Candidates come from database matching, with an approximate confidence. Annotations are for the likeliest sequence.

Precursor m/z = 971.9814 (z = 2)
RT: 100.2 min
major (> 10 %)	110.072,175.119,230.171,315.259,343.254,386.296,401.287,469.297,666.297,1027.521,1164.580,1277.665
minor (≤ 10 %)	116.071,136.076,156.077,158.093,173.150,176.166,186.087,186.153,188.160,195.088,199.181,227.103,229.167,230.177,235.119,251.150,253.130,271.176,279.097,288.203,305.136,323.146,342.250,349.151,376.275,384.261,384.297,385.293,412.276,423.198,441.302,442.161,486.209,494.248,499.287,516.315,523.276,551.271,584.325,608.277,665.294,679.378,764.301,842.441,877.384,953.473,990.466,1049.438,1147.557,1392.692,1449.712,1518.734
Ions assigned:
175.119  y1 +R
288.203  y2 +L
401.287  y3 +L
516.315  y4 +D
679.378  y5 +Y
842.441  y6 +Y
1027.521  y8 +GQ
1164.580  y9 +H
1277.665  y10 +I
1392.692  y11 +D
1449.712  y12 +G
343.254  b1 +(+229.16)-I
494.248  b2 +C(+47.98)
551.271  b3 +G
666.297  b4 +D
158.093  y1-NH3
271.176  y2-NH3
384.261  y3-NH3
499.287  y4-NH3
953.473  y7-NH3
1147.557  y9-NH3
315.259  a1
523.276  a3
186.087  int. GQ
195.088  int. HG
251.150  int. IH
279.097  int. YD
323.146  int. HGQ
349.151  int. GQY
423.198  int. GDIH
442.161  int. YYD
486.209  int. HGQY
110.072  immonium H
136.076  immonium Y
230.171  cleaved tag
Peptide matches:
* (+229.16)-IC(+47.98)GDIHGQYYDLLR (fairly confident, 90%)
Modified residues: a TMT 6/10/11-plex tag on the N-terminus and trioxidation on C2; Chemical formula: C82[13C]4H132N21[15N]O27S; Precursor mass error: +1.3 ppm; Matched intensity: 60%; Residues the ladder does not order: G7-Q8

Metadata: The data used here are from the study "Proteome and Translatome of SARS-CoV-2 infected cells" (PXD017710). Sample organism: Homo sapiens. Experimental condition: run type: fraction series; material: cells; fraction: 3. Proteins were digested with trypsin. Mass spectrometer Q Exactive HF, fragmentation HCD.